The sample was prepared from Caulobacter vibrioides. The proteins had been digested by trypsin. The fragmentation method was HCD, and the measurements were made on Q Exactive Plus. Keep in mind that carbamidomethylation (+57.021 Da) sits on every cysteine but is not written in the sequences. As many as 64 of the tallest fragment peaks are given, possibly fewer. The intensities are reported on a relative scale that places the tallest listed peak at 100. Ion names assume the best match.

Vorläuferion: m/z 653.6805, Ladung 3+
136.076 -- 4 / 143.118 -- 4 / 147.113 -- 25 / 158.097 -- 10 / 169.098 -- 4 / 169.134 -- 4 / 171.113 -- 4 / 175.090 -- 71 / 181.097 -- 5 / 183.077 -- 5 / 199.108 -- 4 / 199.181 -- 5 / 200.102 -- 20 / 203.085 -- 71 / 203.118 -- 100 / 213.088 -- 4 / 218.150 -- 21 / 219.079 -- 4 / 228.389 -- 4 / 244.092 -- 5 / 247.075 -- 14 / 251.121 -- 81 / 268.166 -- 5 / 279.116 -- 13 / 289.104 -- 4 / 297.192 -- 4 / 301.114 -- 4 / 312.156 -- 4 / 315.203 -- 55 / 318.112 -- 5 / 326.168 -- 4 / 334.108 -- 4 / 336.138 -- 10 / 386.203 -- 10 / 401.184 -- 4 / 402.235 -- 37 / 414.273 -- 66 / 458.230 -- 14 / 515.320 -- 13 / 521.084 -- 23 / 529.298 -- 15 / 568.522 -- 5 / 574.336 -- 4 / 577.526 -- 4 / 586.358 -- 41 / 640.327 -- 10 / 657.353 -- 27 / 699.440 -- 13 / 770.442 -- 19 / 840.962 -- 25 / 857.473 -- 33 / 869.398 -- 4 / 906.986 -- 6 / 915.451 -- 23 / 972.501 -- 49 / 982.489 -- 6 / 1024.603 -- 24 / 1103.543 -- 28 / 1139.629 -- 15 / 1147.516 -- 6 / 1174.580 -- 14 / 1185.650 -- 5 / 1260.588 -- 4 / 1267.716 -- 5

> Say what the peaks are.
y1 +K 147.113
y2 +A 218.150
y3 +P 315.203
y4 +S 402.235
y5 +I 515.320
y6 +A 586.358
y7 +I 699.440
y10 +PDL 1024.603
y11 +D 1139.629
y12 +K 1267.716
y17²⁺ 840.962
b2 +FM 279.116
b3 +G 336.138
b11 1147.516
b12 +L 1260.588
y3-H2O 297.192
a2 251.121
internal GAD 244.092
internal GADG 301.114
internal PDL 326.168

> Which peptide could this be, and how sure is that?
FMGADGIKDPDLIAISPAK, 99%
Likely interfering peptide: MAMDSLQDPVAK/2 at m/z 653.31, with b2 203.085, y4 414.273, y5 529.298, y6 657.353, y7 770.442, y8 857.473, y9 972.501, y10 1103.543, y11 1174.580